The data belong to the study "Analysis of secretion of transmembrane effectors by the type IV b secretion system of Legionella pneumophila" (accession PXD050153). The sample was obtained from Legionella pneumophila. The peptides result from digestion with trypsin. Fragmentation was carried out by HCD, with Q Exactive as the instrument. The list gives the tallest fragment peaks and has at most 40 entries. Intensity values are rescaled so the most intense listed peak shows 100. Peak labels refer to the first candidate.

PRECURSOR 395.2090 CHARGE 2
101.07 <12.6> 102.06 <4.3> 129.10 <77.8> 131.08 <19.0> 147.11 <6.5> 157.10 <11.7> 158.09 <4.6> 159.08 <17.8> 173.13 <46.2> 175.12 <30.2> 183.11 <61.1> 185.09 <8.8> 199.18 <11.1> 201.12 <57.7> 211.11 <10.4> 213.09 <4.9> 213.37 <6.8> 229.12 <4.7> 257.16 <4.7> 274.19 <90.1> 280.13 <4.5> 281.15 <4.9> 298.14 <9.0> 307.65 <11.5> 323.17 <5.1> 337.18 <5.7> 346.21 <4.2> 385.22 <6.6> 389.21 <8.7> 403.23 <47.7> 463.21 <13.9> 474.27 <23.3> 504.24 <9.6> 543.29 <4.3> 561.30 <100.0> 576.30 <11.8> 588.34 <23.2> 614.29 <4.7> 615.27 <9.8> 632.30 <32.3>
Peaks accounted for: 102.06 = a1, 131.08 = internal-SA-CO, 158.09 = y1-NH3, 159.08 = internal-SA, 175.12 = y1, 201.12 = a2, 211.11 = b2-H2O, 229.12 = b2, 257.16 = y2-NH3, 274.19 = y2, 281.15 = y5^2, 298.14 = b3-H2O, 385.22 = y3-H2O, 403.23 = y3, 474.27 = y4, 543.29 = y5-H2O, 561.30 = y5
First choice: EVSAEVR
Certainty: very high, 99%
Modified residues: none; Formula: C32H56N10O13; Calculated mass: 788.4028 Da; Precursor error: +0.8 ppm; Intensity explained: 53%; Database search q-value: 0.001; Residues the ladder does not order: E1-V2